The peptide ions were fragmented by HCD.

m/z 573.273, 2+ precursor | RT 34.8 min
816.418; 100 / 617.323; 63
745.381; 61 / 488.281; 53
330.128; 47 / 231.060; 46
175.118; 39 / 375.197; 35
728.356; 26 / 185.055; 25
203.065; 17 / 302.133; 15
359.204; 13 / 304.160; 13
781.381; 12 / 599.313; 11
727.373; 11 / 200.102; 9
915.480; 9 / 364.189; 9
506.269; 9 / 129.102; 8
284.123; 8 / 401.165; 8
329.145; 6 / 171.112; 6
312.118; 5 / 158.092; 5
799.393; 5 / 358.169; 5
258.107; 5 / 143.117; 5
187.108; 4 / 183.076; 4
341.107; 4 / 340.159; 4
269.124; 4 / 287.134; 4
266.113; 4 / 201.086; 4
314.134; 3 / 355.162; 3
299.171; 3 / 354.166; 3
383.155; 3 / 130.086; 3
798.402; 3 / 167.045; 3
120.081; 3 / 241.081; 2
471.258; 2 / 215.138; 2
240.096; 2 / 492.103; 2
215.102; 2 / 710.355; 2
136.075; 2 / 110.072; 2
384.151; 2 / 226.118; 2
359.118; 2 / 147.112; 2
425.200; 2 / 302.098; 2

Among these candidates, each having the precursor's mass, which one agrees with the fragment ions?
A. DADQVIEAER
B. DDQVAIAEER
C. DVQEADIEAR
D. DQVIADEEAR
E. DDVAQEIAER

DDVAQEIAER, option E. Matched fragment ions of the b and y series: 5 for A, 6 for B, 4 for C, 2 for D and 11 for E.

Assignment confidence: 0.99
Interpreted peaks: 143.117 [int. VA-CO]; 158.092 [y1-NH3]; 171.112 [int. VA]; 175.118 [y1]; 183.076 [int. AE-H2O]; 187.108 [int. DV-CO]; 200.102 [int. AQ]; 201.086 [int. AE]; 203.065 [a2]; 215.102 [int. DV]; 231.060 [b2]; 240.096 [int. QE-H2O]; 258.107 [int. QE]; 287.134 [y2-NH3]; 299.171 [int. VAQ]; 302.133 [a3]; 304.160 [y2]; 312.118 [b3-H2O]; 329.145 [int. AQE]; 330.128 [b3]; 358.169 [y3-NH3]; 364.189 [y6-H2O^2]; 375.197 [y3]; 383.155 [b4-H2O]; 401.165 [b4]; 471.258 [y4-NH3]; 488.281 [y4]; 599.313 [y5-H2O]; 617.323 [y5]; 727.373 [y6-H2O]; 728.356 [y6-NH3]; 745.381 [y6]; 798.402 [y7-H2O]; 799.393 [y7-NH3]; 816.418 [y7]; 915.480 [y8]